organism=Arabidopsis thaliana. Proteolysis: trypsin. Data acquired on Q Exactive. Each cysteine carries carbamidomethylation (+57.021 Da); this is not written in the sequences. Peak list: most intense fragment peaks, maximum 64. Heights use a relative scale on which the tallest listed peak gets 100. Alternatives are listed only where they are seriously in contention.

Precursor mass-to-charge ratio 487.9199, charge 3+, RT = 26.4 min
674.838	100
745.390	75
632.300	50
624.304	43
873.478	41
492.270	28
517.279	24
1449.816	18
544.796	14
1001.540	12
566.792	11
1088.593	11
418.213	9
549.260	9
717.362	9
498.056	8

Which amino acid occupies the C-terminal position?
R = arginine.

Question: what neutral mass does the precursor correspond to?
The neutral mass is 1460.738 Da, from (m/z − 1.00728) × 3.

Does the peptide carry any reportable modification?
No.

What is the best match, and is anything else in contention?
ITDMQKIDVNER
Assignment confidence: 99%

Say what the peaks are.
- y4, 517.279
- y5, 632.300
- y6, 745.390
- y7, 873.478
- y8, 1001.540
- y9^2+, 566.792
- y10^2+, 624.304
- y11^2+, 674.838
- b6, 717.362
- y8-H2O^2+, 492.270

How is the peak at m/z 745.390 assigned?
m/z 745.390 is due to y6, that is, the last 6 residues (IDVNER), charge 1+.

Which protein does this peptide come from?
Probable plastid-lipid-associated protein 9, chloroplastic (PAP9, Q9M2P7), residues 98 to 109 (shared; other genes: 2).